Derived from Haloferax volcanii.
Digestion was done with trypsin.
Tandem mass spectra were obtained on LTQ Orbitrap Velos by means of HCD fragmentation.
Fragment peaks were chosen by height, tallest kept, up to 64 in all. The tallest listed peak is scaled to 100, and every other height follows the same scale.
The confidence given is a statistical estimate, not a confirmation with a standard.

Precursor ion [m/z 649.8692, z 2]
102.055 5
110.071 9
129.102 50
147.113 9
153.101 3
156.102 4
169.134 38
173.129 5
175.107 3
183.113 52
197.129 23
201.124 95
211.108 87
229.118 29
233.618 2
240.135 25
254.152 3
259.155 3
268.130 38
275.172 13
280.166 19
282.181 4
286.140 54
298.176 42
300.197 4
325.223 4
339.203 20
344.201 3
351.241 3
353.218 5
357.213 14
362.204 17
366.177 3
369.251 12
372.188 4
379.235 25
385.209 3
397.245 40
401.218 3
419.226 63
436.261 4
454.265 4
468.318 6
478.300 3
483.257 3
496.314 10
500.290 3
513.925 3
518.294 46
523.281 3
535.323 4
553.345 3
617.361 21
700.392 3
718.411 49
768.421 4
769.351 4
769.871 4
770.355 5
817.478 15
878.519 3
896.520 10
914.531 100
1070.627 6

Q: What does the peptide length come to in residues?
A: The peptide has 14 residues.

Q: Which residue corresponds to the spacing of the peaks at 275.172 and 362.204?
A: Spacing 87.032 -> serine (S), residue mass 87.032.

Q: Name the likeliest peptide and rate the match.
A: EVGVPVTVVGSGAK
Posterior probability: 99%

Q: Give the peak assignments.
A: y10 914.531, a2 201.124, b2-H2O 211.108, y5 419.226, b3 286.140, y1-H2O 129.102, y8 718.411, y6 518.294, internal PVT 298.176, internal VPVT 397.245, b3-H2O 268.130, internal VP-CO 169.134, b2 229.118, internal VP 197.129, y7 617.361, internal PVT-H2O 280.166, y4 362.204, y9 817.478, a4 357.213, y3 275.172, internal PVTVV 496.314, y10-H2O 896.520, y1 147.113, y12 1070.627, a1 102.055, internal VGVP 353.218, internal GVP 254.152, y5-H2O 401.218, b4 385.209

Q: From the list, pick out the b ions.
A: b2, b3 and b4.